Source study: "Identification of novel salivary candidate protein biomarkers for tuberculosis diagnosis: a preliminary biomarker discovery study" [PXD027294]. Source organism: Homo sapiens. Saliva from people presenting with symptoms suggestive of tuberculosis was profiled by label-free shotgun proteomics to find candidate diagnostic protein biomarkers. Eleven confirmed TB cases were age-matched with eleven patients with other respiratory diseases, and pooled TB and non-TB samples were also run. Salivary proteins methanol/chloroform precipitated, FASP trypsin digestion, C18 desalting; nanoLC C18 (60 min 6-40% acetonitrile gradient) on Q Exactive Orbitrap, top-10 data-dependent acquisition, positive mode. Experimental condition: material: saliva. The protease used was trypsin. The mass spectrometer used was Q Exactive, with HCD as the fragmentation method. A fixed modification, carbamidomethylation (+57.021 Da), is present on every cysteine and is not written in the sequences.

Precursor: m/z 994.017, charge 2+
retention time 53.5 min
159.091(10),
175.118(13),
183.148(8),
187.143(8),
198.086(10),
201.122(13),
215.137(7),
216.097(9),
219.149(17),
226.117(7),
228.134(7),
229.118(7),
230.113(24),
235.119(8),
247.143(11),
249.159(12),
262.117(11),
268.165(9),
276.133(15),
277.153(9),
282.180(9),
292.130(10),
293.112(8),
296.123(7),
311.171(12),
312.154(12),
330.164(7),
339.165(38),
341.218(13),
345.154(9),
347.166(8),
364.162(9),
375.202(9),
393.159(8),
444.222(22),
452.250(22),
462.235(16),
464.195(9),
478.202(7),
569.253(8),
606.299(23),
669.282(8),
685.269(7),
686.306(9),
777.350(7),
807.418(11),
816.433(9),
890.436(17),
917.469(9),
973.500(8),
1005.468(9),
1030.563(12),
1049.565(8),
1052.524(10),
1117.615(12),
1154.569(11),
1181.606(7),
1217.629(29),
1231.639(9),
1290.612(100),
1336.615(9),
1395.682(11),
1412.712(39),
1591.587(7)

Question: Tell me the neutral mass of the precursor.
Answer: Mass (neutral) 1986.019 Da, computed as (m/z − 1.00728) × 2.

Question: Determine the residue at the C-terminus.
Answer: Tyrosine (Y).

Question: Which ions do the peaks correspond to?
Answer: 219.149 a2 | 247.143 b2 | 296.123 y2 | 375.202 b3 | 444.222 b4-H2O | 462.235 b4 | 807.418 y7 | 1049.565 y9 | 1052.524 b9 | 1395.682 y12-NH3 | 1412.712 y12

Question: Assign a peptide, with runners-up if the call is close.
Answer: {"VFQSLPHENKPLTLSNY": "99%"}

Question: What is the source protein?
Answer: Cystatin-B (CSTB, P04080), residues 69 to 85.

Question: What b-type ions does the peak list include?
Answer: b2, b3, b4 and b9.